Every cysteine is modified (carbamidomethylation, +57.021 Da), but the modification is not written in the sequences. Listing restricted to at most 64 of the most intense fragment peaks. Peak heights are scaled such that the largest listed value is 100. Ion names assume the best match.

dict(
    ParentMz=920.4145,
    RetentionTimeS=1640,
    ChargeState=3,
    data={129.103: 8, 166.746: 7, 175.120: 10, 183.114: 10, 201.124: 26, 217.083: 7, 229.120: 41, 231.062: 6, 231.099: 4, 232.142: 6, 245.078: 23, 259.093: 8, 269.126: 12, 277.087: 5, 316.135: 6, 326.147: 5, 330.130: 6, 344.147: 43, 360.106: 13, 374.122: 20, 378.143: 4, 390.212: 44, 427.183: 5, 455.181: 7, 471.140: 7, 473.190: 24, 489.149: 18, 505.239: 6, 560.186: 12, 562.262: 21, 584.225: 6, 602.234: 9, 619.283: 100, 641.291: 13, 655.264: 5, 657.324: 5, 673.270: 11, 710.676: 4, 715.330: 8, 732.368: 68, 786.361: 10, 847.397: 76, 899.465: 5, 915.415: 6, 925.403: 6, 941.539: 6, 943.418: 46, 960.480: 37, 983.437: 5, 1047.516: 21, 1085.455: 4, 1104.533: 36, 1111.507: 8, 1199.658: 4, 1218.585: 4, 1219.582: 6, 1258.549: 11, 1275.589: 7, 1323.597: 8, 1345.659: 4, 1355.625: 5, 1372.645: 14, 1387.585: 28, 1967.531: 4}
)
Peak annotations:
  175.120 y1
  201.124 a2
  217.083 DE-CO internal
  229.120 b2
  231.062 DD internal
  231.099 EE-CO internal
  232.142 y2
  245.078 DE internal
  259.093 EE internal
  269.126 PGN internal
  277.087 M[Oxidation]E internal
  316.135 PAM[Oxidation] internal
  326.147 PGNG internal
  330.130 EEA internal
  344.147 b3
  360.106 DDE internal
  374.122 DEE internal
  390.212 y4
  455.181 b4-H2O
  473.190 b4
  489.149 DDEE internal
  505.239 y5
  562.262 y6
  584.225 b5-H2O
  602.234 b5
  619.283 y7
  655.264 b6-H2O
  673.270 b6
  732.368 y8
  847.397 y9
  925.403 b9-H2O
  943.418 b9
  960.480 y10
  1047.516 y11
  1104.533 y12
  1111.507 b11
  1218.585 y13
  1219.582 y13 iso1
  1258.549 b12
  1275.589 y14
  1323.597 b13-CH4SO
  1355.625 y15-NH3
  1372.645 y15
  1387.585 b13
Putative peptide: LDDEEAGGRPAM[Oxidation]EPGNGSLDLGGDSAGR
Estimated probability: 0.99
Elemental formula: C109H175N35O47S | Error: +4.2 ppm | Intensity explained: 87% | Species: Homo sapiens | Order taken from the database: L1-D2, G7-R9, P10-A11, S25-A26

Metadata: The sample under study is from Homo sapiens. Sample details: clinical group: histologically normal; time: adult; material: B cells; extract: basic reversed-phase peptide fractionation; method: basic reversed-phase fractionation, LTQ Orbitrap Velos; fraction: 16. The technique used to fragment the peptides was HCD.